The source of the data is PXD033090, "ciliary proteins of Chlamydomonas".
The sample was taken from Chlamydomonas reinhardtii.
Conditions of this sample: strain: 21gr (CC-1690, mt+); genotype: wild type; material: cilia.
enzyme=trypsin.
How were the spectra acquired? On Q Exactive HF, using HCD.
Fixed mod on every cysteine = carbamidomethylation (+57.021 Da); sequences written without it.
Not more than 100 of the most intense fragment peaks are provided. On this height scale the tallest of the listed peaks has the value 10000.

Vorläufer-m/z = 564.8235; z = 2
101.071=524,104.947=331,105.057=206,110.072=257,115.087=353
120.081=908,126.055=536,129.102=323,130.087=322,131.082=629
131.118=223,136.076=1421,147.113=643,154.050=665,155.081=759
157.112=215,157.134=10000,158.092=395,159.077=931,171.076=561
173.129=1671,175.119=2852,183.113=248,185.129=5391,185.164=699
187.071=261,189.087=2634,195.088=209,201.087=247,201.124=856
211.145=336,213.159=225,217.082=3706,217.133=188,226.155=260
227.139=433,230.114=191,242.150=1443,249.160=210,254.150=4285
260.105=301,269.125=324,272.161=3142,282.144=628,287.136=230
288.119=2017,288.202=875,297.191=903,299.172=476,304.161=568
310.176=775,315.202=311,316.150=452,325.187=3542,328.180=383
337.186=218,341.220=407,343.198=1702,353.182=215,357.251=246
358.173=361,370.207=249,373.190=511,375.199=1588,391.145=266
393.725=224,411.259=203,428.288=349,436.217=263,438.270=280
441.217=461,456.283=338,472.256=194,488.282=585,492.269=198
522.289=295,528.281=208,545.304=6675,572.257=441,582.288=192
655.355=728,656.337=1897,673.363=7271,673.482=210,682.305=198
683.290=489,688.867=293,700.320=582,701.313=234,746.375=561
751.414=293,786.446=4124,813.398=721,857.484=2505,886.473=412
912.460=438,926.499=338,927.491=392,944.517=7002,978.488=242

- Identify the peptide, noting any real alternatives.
  ALSAIQGLAER (prob. 0.99)

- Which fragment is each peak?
  y1 (175.119) | y2 (304.161) | y3 (375.199) | y4 (488.282) | y5 (545.304) | y6 (673.363) | y6 2+ (337.186) | y7 (786.446) | y7 2+ (393.725) | y8 (857.484) | y9 (944.517) | b2 (185.129) | b3 (272.161) | b4 (343.198) | b5 (456.283) | y1-NH3 (158.092) | y2-NH3 (287.136) | y3-NH3 (358.173) | y5-NH3 (528.281) | y6-H2O (655.355) | y6-NH3 (656.337) | y6-H2O 2+ (328.180) | y9-H2O (926.499) | y9-NH3 (927.491) | b3-H2O (254.150) | b4-H2O (325.187) | b5-H2O (438.270) | a2 (157.134) | a4 (315.202) | a5 (428.288) | internal SA-CO (131.082) | internal SA (159.077) | internal LS-CO (173.129) | internal LS-H2O (183.113) | internal AE (201.087) | internal LS (201.124) | internal IQ (242.150) | internal IQG (299.172) | internal AIQG (370.207) | imm. Q (101.071)
Probably mixed in: SEVIQMMYK (2+), giving y1 (147.113) | b2 (217.082) | y2 (310.176) | b3 (316.150) | y3 (441.217) | y4 (572.257) | y5 (700.320) | y6 (813.398)